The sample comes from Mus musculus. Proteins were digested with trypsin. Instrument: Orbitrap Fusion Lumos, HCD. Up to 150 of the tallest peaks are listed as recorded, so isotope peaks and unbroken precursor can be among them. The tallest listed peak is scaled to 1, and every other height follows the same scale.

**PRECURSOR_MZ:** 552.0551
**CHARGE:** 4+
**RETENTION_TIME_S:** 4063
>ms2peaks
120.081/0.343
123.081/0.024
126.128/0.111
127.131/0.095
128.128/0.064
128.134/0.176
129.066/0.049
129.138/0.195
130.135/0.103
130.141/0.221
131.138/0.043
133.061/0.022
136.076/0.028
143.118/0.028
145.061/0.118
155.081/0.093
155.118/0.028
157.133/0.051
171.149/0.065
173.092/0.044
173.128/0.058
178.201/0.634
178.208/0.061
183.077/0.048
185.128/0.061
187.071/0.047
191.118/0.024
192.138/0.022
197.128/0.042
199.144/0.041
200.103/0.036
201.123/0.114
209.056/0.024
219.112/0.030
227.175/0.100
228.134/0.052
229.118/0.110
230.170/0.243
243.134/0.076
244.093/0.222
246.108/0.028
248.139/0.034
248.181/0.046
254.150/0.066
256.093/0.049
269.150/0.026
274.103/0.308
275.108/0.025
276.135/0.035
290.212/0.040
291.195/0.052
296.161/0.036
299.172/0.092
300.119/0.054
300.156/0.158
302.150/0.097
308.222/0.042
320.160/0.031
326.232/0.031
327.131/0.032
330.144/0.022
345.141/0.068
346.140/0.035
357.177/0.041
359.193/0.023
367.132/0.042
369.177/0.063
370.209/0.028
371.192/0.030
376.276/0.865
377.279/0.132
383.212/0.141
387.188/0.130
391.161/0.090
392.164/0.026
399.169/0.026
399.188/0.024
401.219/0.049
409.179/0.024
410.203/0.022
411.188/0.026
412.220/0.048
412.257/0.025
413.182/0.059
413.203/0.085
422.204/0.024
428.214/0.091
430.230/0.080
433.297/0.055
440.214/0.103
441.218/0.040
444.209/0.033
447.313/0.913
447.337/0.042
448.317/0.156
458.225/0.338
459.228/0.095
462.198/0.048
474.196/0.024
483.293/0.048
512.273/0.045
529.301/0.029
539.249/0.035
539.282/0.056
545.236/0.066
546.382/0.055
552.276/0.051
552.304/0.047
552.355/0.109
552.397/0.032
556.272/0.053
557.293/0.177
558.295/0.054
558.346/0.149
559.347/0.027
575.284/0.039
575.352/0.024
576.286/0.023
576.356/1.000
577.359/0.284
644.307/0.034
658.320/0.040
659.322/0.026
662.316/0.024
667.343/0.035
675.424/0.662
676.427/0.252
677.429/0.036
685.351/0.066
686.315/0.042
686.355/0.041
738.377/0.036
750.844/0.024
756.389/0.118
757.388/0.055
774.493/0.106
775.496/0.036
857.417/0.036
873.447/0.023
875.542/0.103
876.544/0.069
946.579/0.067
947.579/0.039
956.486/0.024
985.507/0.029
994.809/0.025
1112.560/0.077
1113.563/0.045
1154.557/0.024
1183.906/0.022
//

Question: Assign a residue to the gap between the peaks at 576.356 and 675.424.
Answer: gap=99.068; residue=valine (V); residue mass=99.068

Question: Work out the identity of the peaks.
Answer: 376.276 = y1, 447.313 = y2, 576.356 = y3, 675.424 = y4, 774.493 = y5, 875.542 = y6, 946.579 = y7, 145.061 = b2, 274.103 = b3, 387.188 = b4, 458.225 = b5, 557.293 = b6, 685.351 = b7, 756.389 = b8, 1112.560 = b11, 558.346 = y3-H2O, 256.093 = b3-H2O, 369.177 = b4-H2O, 440.214 = b5-H2O, 539.282 = b6-H2O, 667.343 = b7-H2O, 738.377 = b8-H2O, 246.108 = a3, 359.193 = a4, 430.230 = a5, 529.301 = a6, 155.081 = internal AT-H2O, 157.133 = internal LA-CO, 171.149 = internal VV-CO, 173.092 = internal AT, 173.128 = internal TV-CO, 185.128 = internal LA, 187.071 = internal GE, 191.118 = internal FA-CO, 199.144 = internal VV, 200.103 = internal QA, 201.123 = internal TV, 219.112 = internal FA, 228.134 = internal VQ, 229.118 = internal LD, 243.134 = internal EL, 244.093 = internal DQ, 248.139 = internal QF-CO, 276.135 = internal QF, 299.172 = internal AVQ, 300.156 = internal GEL, 302.150 = internal FAT-H2O, 320.160 = internal FAT, 357.177 = internal LDQ, 370.209 = internal AVQA, 371.192 = internal GELA, 391.161 = internal DQF, 412.257 = internal LAVQ, 428.214 = internal QALD, 462.198 = internal DQFA, 120.081 = imm(F), 230.170 = whole tag, 126.128 = tag reporter, 127.131 = tag reporter, 128.128 = tag reporter, 128.134 = tag reporter, 129.138 = tag reporter, 130.135 = tag reporter, 130.141 = tag reporter, 131.138 = tag reporter, 275.108 = b3 isotope, 377.279 = y1 isotope, 392.164 = internal DQF isotope, 441.218 = b5-H2O isotope, 448.317 = y2 isotope, 459.228 = b5 isotope, 558.295 = b6 isotope, 559.347 = y3-H2O isotope, 577.359 = y3 isotope, 676.427 = y4 isotope, 677.429 = y4 2nd isotope, 686.355 = b7 isotope, 757.388 = b8 isotope, 775.496 = y5 isotope, 876.544 = y6 isotope, 947.579 = y7 isotope, 1113.563 = b11 isotope

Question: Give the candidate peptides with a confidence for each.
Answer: SGELAVQALDQFATVVEAK[TMT6plex]
Assignment confidence: 0.99
Competing matches: none found

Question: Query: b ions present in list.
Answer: b2, b3, b4, b5, b6, b7, b8 and b11.

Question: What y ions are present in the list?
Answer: y1, y2, y3, y4, y5, y6 and y7.

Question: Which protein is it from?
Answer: Very long-chain specific acyl-CoA dehydrogenase, mitochondrial (Acadvl, P50544), residues 533 to 551.

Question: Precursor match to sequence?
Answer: Since the calculated m/z is 552.0546, the error works out to +1.0 ppm.